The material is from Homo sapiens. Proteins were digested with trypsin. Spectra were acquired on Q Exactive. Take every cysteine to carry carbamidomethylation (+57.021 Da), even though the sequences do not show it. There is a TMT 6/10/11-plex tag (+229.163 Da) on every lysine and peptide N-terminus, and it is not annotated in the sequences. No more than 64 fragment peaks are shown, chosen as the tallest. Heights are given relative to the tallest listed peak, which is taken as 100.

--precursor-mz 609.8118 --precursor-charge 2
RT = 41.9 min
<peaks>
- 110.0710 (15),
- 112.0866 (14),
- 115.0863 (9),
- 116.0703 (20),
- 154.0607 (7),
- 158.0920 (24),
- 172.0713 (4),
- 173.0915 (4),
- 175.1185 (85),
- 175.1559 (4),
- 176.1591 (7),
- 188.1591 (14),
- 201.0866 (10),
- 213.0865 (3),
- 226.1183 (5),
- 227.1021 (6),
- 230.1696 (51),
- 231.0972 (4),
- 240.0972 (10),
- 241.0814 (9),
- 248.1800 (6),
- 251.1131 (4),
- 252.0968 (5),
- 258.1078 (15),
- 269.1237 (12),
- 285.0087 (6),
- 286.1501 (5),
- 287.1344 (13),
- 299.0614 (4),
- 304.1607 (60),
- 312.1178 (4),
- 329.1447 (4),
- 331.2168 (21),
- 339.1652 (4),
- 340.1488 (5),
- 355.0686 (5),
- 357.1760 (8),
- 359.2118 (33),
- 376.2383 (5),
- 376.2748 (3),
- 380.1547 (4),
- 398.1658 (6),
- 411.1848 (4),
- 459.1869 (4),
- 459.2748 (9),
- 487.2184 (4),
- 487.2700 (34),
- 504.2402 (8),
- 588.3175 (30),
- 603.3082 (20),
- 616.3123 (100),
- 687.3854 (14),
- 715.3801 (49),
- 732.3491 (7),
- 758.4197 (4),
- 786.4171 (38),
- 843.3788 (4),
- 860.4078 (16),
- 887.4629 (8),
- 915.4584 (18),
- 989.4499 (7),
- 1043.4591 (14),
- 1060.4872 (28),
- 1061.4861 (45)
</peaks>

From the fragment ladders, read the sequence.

Precursor: m/z 609.8118; charge: 2+; neutral mass: 1217.609 Da.

y-ion ladder, read starting at the C-terminus, from H2O plus a proton (19.018):
y1 175.1185: +156.1007 = R
y2 304.1607: +129.0422 = E
y4 504.2402: +200.0795 = perhaps A + E (order unknown)
y5 603.3082: +99.0680 = V
y6 732.3491: +129.0409 = E
y7 860.4078: +128.0587 = Q
From the last y ion to the intact peptide (MH+): 358.21 = E with the terminal +229.16

Start at 1.007 (a proton) and follow the b series from the N-terminus:
b1 359.2118: +358.2045 = E with the terminal +229.16
b2 487.2700: +128.0582 = Q
b3 616.3123: +129.0423 = E
b4 715.3801: +99.0678 = V
b5 786.4171: +71.0370 = A
b6 915.4584: +129.0413 = E
How far from the last b ion to MH+ minus water? 285.15 = perhaps E + R, or V + W (order unknown)

Peptide match EQEVAEER; calc. mass 1217.609 Da.

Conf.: 99%
Explained peaks: 112.0866 imm R-17, 158.0920 y(1)-17, 173.0915 int AE-28, 175.1185 y(1), 201.0866 int AE, 230.1696 intact tag, 240.0972 int QE-18, 258.1078 int QE, 286.1501 y(2)-18, 287.1344 y(2)-17, 304.1607 y(2), 331.2168 a(1), 339.1652 int QEV-18, 357.1760 int QEV, 359.2118 b(1), 459.2748 a(2), 487.2184 y(4)-17, 487.2700 b(2), 504.2402 y(4), 588.3175 a(3), 603.3082 y(5), 616.3123 b(3), 687.3854 a(4), 715.3801 b(4), 732.3491 y(6), 758.4197 a(5), 786.4171 b(5), 843.3788 y(7)-17, 860.4078 y(7), 887.4629 a(6), 915.4584 b(6)